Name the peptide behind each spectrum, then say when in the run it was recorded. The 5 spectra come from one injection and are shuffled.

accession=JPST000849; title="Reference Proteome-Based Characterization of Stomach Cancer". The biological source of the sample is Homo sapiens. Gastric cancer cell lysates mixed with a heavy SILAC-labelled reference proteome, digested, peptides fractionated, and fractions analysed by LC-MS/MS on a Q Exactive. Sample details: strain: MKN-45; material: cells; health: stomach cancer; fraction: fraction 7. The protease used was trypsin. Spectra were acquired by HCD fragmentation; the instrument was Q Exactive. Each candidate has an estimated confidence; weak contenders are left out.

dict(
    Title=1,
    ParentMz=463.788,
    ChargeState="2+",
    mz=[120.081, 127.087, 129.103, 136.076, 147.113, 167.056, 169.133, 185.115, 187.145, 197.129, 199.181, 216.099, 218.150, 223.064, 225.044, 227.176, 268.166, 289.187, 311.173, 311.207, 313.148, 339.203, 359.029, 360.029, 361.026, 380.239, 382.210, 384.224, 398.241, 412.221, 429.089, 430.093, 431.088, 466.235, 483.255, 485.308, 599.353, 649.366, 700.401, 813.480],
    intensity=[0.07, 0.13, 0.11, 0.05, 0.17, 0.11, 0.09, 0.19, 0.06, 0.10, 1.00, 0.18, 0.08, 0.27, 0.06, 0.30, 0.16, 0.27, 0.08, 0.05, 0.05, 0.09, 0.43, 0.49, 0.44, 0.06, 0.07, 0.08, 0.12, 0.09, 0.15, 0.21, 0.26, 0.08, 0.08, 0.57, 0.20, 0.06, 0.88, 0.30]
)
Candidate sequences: {"ILTNPVAAK": "99%"}
Peaks accounted for: 199.181 (a2), 700.401 (y7), 485.308 (y5), 813.480 (y8), 227.176 (b2), 289.187 (y3), 599.353 (y6), 216.099 (int(TN)), 147.113 (y1), 268.166 (int(PVA)), 398.241 (y8-H2O²⁺), 129.103 (y1-H2O), 197.129 (int(PV)), 339.203 (int(PVAA)), 412.221 (int(TNPV)), 169.133 (int(PV-CO)), 311.173 (int(NPV)), 218.150 (y2), 382.210 (int(NPVA)), 313.148 (int(TNP))
Eluted at 34.8 min

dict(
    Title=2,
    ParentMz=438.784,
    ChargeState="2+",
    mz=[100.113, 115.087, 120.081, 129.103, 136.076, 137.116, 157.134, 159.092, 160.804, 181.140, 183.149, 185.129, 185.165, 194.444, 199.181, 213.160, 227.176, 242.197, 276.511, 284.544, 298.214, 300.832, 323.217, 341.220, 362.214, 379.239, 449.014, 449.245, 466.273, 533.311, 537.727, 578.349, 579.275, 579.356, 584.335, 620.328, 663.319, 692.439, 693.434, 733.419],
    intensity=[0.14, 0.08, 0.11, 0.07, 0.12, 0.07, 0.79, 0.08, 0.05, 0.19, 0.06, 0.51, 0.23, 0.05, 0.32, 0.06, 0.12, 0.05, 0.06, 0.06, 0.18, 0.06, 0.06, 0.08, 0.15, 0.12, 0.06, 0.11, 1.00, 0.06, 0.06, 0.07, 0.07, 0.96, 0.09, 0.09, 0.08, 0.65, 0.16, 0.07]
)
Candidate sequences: {"ALILSPTR[Label:13C(6)]": "95%"}
Peaks accounted for: 466.273 (y4), 579.356 (y5), 157.134 (a2), 692.439 (y6), 185.129 (b2), 199.181 (int(LI-CO)), 181.140 (y1), 298.214 (b3), 362.214 (y3-NH3), 379.239 (y3), 227.176 (int(LI)), 449.245 (y4-NH3)
Eluted at 44.8 min

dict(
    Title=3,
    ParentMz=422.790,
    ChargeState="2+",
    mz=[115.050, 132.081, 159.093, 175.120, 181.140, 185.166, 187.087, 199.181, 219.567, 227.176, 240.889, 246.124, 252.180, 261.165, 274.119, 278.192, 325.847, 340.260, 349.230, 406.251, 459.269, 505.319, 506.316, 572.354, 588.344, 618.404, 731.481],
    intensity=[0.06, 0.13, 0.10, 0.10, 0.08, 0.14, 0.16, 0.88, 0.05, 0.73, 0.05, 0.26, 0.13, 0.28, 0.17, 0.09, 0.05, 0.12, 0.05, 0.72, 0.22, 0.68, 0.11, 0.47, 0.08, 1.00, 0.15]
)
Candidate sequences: {"LLLVGAPR[Label:13C(6)]": "99%"}
Peaks accounted for: 618.404 (y6), 199.181 (a2), 227.176 (b2), 406.251 (y4), 505.319 (y5), 261.165 (y2-NH3), 340.260 (b3), 278.192 (y2), 181.140 (y1), 349.230 (y3)
Eluted at 59.9 min

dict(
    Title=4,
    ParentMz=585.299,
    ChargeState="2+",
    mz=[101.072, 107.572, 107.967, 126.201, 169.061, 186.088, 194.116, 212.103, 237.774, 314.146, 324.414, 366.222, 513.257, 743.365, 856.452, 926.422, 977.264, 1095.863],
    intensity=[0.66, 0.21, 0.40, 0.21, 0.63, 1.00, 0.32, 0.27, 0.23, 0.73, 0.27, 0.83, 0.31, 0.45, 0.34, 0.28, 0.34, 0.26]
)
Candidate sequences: {"GQQLVMM[Oxidation]PNK[Label:13C(6)15N(2)]": "95%", "GQQLVM[Oxidation]MPNK[Label:13C(6)15N(2)]": "5%"}
The site of the modification is ambiguous.
Peaks accounted for, assuming the first: 186.088 (b2), 366.222 (y3), 314.146 (b3), 101.072 (immonium Q), 169.061 (b2-NH3), 743.365 (y6), 856.452 (y7), 513.257 (y4), 212.103 (int(PN))
Eluted at 29.0 min

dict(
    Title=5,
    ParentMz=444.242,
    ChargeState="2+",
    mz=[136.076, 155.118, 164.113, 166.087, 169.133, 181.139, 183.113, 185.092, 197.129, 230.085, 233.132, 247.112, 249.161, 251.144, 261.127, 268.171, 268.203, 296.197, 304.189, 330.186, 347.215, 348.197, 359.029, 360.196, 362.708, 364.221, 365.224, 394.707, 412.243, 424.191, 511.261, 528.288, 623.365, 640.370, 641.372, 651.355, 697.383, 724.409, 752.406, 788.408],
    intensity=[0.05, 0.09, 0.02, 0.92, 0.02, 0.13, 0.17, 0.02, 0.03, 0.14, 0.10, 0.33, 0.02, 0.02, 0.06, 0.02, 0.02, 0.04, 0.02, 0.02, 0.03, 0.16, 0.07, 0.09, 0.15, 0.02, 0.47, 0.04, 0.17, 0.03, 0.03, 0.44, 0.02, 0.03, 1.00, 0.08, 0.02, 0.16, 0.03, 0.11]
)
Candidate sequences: {"VM[Oxidation]LYPSR[Label:13C(6)]": "99%"}
Peaks accounted for: 641.372 (y5), 365.224 (y3), 528.288 (y4), 247.112 (b2), 183.113 (b2-CH4SO), 412.243 (precursor-CH4SO²⁺), 724.409 (y6-CH4SO), 348.197 (y3-NH3), 362.708 (y6-CH4SO²⁺), 181.139 (y1), 788.408 (y6), 233.132 (int(M[Oxidation]L-CO)), 360.196 (b3), 261.127 (int(M[Oxidation]L)), 136.076 (immonium Y), 394.707 (y6²⁺), 296.197 (b3-CH4SO), 424.191 (int(M[Oxidation]LY)), 511.261 (y4-NH3), 347.215 (y3-H2O), 268.171 (y2), 623.365 (y5-H2O), 251.144 (y2-NH3), 164.113 (y1-NH3), 185.092 (int(PS))
Eluted at 32.6 min